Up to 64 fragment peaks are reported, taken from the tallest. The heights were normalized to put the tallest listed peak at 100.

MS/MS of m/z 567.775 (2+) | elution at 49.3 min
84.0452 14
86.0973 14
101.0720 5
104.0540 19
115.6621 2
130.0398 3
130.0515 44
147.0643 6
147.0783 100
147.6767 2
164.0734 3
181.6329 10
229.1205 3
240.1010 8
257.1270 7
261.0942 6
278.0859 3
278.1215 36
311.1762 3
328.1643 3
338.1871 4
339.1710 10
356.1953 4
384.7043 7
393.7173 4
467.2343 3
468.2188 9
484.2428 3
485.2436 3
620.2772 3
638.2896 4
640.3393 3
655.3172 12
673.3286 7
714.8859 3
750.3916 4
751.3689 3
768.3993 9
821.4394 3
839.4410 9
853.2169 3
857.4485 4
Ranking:
#1 QQVESTLAMQ 99%
Monoisotopic mass: 1133.5387 Da
Intensity explained: 82%
Backbone bonds with an ion: 6 of 9
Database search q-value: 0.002
Observed mass: 1133.535 Da
Order not shown by the fragments: S5-T6, L7-A8
Labelled peaks:
84.0452 14 immonium E-H2O
86.0973 14 immonium L/I
101.0720 5 a1
104.0540 19 immonium M
115.6621 2 n/a
130.0398 3 n/a
130.0515 44 y1-NH3
147.0643 6 n/a
147.0783 100 y1
147.6767 2 n/a
164.0734 3 n/a
181.6329 10 n/a
229.1205 3 int(VE)
240.1010 8 b2-NH3
257.1270 7 b2
261.0942 6 y2-NH3
278.0859 3 n/a
278.1215 36 y2
311.1762 3 n/a
328.1643 3 n/a
338.1871 4 b3-H2O
339.1710 10 b3-NH3
356.1953 4 b3
384.7043 7 n/a
393.7173 4 n/a
467.2343 3 b4-H2O
468.2188 9 b4-NH3
484.2428 3 n/a
485.2436 3 b4
620.2772 3 n/a
638.2896 4 n/a
640.3393 3 n/a
655.3172 12 b6-H2O
673.3286 7 b6
714.8859 3 n/a
750.3916 4 n/a
751.3689 3 n/a
768.3993 9 b7-H2O
821.4394 3 n/a
839.4410 9 b8-H2O
853.2169 3 n/a
857.4485 4 b8

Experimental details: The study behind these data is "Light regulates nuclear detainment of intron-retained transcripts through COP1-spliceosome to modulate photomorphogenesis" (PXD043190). The sample material stems from Arabidopsis thaliana. Sample conditions: genotype: DCS2 overexpression (YFP tag); treatment: immunoprecipitation bait DCS2 (YFP tag). Enzyme used for proteolysis: trypsin. Fragmentation was carried out by HCD, with Orbitrap Fusion as the instrument.